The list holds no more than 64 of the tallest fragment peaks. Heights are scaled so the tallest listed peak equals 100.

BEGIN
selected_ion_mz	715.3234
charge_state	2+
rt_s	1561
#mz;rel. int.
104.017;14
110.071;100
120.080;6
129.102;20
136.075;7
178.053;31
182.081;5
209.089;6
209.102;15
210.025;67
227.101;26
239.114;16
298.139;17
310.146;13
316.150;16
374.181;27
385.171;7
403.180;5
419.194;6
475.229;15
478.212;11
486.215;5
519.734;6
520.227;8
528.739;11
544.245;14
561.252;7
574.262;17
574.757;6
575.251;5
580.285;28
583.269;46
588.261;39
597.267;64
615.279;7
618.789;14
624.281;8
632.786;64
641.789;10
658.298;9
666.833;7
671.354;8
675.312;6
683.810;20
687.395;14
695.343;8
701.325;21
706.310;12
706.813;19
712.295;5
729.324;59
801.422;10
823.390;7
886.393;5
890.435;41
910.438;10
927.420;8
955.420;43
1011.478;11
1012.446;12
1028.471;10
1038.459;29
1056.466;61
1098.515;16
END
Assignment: TGRNDANPETHAF (confidence 99%)
PTMs: none
Elemental formula: C59H88N20O22
Bond coverage: 7 of 12
Protein match: Aconitate hydratase, mitochondrial (ACO2, Q99798)
Protein positions: 477-489
Organism: Homo sapiens
Measured neutral mass: 1428.632 Da
Stretches of unproven order: T1-D5, P8-E9
Marked peaks: y3+ 374.181, y4+ 475.229, y6+ 701.325, y8+ 886.393, b5+ 544.245, b6+ 615.279, b7+ 729.324, b9+ 955.420, b9++ 478.212, b10+ 1056.466, b10++ 528.739, b11++ 597.267, b12++ 632.786, b7-NH3+ 712.295, b10-H2O+ 1038.459, b10-H2O++ 519.734, b10-NH3++ 520.227, b11-H2O++ 588.261, a9+ 927.420, a10+ 1028.471, precursor-NH3++ 706.813, int(HA) 209.102, int(PE) 227.101, int(TH) 239.114, immonium H 110.071, immonium F 120.080

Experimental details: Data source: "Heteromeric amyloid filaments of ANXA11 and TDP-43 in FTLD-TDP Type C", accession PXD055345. The sample was sourced from Homo sapiens. Recorded for this sample: material: prefrontal cortex, sarkosyl-insoluble filament extract; clinical group: FTLD-TDP type C; extract: sarkosyl-insoluble, chymotrypsin digest; fraction: 1. Cleaved with chymotrypsin. Acquisition: HCD on Q Exactive Plus.